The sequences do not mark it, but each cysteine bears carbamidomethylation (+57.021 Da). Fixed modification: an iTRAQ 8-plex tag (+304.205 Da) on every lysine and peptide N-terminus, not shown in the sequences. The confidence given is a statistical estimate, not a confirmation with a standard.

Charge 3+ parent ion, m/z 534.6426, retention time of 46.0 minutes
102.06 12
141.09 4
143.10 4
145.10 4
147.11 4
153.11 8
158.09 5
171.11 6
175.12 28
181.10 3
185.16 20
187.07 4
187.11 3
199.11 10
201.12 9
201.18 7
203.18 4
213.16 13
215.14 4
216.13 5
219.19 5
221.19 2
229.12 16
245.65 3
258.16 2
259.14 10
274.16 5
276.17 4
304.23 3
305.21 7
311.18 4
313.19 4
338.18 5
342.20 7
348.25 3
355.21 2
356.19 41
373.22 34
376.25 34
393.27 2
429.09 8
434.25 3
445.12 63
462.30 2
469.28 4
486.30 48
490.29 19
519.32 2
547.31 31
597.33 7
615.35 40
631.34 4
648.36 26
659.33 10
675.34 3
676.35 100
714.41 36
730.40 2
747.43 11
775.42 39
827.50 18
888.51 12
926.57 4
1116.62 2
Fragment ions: y1 175.12; y2 276.17; y3 373.22; y3++ 187.11; y4 486.30; y5 615.35; y6 714.41; y7 827.50; y8 926.57; b1 376.25; b2 490.29; b3 547.31; b4 676.35; b5 775.42; b6 888.51; b8 1116.62; y1-NH3 158.09; y2-H2O 258.16; y2-NH3 259.14; y3-H2O 355.21; y3-NH3 356.19; y4-NH3 469.28; y5-H2O 597.33; b4-NH3 659.33; a1 348.25; a2 462.30; a3 519.32; a4 648.36; a5 747.43; internal PT-CO 171.11; internal PT-H2O 181.10; internal VI-CO 185.16; internal GE 187.07; internal PT 199.11; internal EV-CO 201.12; internal VI 213.16; internal EV 229.12; internal EVI 342.20; imm(E) 102.06; whole tag 305.21
Best match: ANGEVIVEIPTR
Probability: 99%
Other contenders: nothing close
Backbone bonds with an ion: 11 of 11; Measured neutral mass: 1600.906 Da

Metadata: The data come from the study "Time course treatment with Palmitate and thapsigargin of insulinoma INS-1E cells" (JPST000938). The sample originates from Rattus rattus. Recorded for this sample: material: INS-1E insulinoma cells; strain: INS-1E. Digested with trypsin. Instrument used: LTQ Orbitrap Velos. Fragmentation used: HCD.